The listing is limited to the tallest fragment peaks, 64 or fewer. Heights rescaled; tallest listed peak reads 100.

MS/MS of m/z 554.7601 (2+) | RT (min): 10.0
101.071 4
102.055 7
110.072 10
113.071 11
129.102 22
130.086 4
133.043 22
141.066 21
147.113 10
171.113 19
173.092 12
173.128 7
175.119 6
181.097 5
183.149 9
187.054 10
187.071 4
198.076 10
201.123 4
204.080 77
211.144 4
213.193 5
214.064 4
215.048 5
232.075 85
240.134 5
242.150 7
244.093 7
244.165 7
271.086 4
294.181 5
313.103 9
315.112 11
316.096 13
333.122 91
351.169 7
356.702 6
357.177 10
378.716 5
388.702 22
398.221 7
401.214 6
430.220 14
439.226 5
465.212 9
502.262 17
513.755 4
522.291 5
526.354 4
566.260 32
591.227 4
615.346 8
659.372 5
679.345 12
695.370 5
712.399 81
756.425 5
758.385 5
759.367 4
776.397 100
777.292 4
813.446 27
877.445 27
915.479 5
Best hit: C(cam)ATPITNGM(ox)K, probability 0.99
Intensity explained: 75%
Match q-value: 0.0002
Observed mass: 1107.506 Da
Order taken from the database: C1-A2, G8-M9
Fragment annotation:
129.102  y1-H2O
130.086  y1-NH3
133.043  a1
147.113  y1
173.092  internal AT
183.149  internal PI-CO
204.080  a2
211.144  internal PI
214.064  b2-H2O
232.075  b2
315.112  b3-H2O
333.122  b3
351.169  y3
356.702  y7-CH4SO++
388.702  y7++
401.214  y4-CH4SO
430.220  y8-H2O++
439.226  y8++
465.212  y4
502.262  y5-CH4SO
566.260  y5
615.346  y6-CH4SO
679.345  y6
712.399  y7-CH4SO
758.385  y7-H2O
759.367  y7-NH3
776.397  y7
813.446  y8-CH4SO
877.445  y8

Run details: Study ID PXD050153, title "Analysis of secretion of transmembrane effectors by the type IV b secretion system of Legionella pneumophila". The sample was obtained from Legionella pneumophila. Cleavage enzyme: trypsin. Instrument: Q Exactive (fragmentation by HCD).